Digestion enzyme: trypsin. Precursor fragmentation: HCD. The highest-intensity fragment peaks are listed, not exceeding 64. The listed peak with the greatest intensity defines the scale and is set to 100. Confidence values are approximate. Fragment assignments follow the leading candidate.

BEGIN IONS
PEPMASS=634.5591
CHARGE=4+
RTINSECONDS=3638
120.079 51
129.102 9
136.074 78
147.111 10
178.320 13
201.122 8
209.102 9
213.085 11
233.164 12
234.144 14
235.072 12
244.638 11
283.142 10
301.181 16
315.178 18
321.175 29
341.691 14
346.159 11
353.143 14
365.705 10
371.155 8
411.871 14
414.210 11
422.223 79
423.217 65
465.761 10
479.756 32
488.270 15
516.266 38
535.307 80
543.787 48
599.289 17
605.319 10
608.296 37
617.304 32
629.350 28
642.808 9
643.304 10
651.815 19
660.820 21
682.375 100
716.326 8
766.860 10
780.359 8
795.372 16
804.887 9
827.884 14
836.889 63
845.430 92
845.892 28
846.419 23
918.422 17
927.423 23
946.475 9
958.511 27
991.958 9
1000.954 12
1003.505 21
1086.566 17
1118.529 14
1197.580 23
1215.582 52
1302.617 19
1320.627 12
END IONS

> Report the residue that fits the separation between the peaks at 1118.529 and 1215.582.
A gap of 97.053 fits proline (P), residue mass 97.053.

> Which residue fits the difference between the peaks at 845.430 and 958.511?
gap=113.081; residue=leucine or isoleucine (L/I); residue mass=113.084

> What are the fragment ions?
120.08: imm(F)
129.10: y1-18
136.07: imm(Y)
147.11: y1
209.10: b2
213.09: int. PD
234.14: y2
235.07: int. M[Oxidation]S
315.18: b6^2+
321.18: y3
341.69: y6^2+
346.16: b3
365.71: b7^2+
371.16: int. PDGT
411.87: b11^3+
414.21: b8-18^2+
422.22: y4
423.22: b8^2+
479.76: b9^2+
488.27: a5
516.27: b5
535.31: y5
543.79: b10^2+
599.29: y11-18^2+
608.30: y11^2+
617.30: b11^2+
629.35: b6
642.81: y12-18^2+
643.30: y12-17^2+
651.82: y12^2+
660.82: b12^2+
682.38: y6
716.33: y13-18^2+
766.86: b14^2+
780.36: y14-18^2+
795.37: b15^2+
836.89: b16-18^2+
845.43: b8
845.89: b16^2+
918.42: b17-18^2+
927.42: b17^2+
946.48: y8
958.51: b9
991.96: b18-18^2+
1000.95: b18^2+
1003.51: y9
1086.57: b10
1118.53: y10
1197.58: y11-18
1215.58: y11
1302.62: y12
1320.63: b12

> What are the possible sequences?
AHHGIITDLQM[Oxidation]SPDGTYFITSSK
Assignment confidence: almost certain

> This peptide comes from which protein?
Eukaryotic translation initiation factor 3 subunit I (TIF34, A0A511KMB4, Rhodotorula toruloides), residues 189 to 211; number of other genes with the same peptide: 1.

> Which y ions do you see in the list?
y1, y2, y3, y4, y5, y6, y8, y9, y10, y11 and y12.